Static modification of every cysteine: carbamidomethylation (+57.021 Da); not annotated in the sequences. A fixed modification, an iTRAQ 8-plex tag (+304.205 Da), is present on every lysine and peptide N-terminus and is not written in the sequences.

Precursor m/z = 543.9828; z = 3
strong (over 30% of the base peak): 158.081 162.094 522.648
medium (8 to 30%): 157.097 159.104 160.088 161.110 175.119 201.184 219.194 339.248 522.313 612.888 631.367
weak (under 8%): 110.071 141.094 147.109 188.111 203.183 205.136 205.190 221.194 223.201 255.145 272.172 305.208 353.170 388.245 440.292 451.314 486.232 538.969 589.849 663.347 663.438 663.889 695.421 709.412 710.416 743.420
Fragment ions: y1 = 175.119, y2-17 = 255.145, y2 = 272.172, precursor-64^3 = 522.648, y8^2 = 589.849
First choice: M[+15.9949]AGQFAKPR
Reliability: probable, 90%
PTMs: oxidation on M1
Monoisotopic mass: 1628.9282 Da
Precursor error: -1.0 ppm
Share of listed intensity explained: 26%
Cleavages seen: 3 of 8
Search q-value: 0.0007
Source protein: Phospho-2-dehydro-3-deoxyheptonate aldolase (AroA, B7FRJ9)
Protein positions: 155-163
Protein's organism: Phaeodactylum tricornutum
Observed mass: 1628.927 Da
Stretches of unproven order: A2-K7

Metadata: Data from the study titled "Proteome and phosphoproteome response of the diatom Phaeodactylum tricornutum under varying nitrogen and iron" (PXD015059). The biological source of the sample is Phaeodactylum tricornutum. Experimental condition: material: cells. Enzyme used for proteolysis: trypsin. The spectra were recorded on LTQ Orbitrap Velos.